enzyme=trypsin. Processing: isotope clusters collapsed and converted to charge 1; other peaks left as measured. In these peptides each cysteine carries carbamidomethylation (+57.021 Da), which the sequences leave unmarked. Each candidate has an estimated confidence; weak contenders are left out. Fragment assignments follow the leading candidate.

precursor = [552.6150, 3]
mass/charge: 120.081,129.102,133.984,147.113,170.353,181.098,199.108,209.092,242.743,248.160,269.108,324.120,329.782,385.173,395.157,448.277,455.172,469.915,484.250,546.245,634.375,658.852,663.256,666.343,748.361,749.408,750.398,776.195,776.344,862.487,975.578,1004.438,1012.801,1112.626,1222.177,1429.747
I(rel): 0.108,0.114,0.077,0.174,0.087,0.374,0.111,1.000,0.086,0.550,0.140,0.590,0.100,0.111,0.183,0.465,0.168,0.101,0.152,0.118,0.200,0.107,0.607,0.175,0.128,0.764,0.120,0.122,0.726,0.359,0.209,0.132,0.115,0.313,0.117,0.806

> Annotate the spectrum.
129.102 is y(1)-18; 147.113 is y(1); 199.108 is a(2); 209.092 is b(2)-18; 248.160 is y(2); 269.108 is int MH; 324.120 is b(3)-18; 395.157 is b(4)-18; 448.277 is y(4); 455.172 is int DAMH; 546.245 is b(10)-18^2+; 634.375 is y(6); 663.256 is b(6)-18; 749.408 is y(7); 776.344 is b(7)-18; 862.487 is y(8); 975.578 is y(9); 1004.438 is b(9)-18; 1112.626 is y(10); 1429.747 is y(13)

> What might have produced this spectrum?
EPDAMHLIDSVTVTK
Estimated probability: 0.99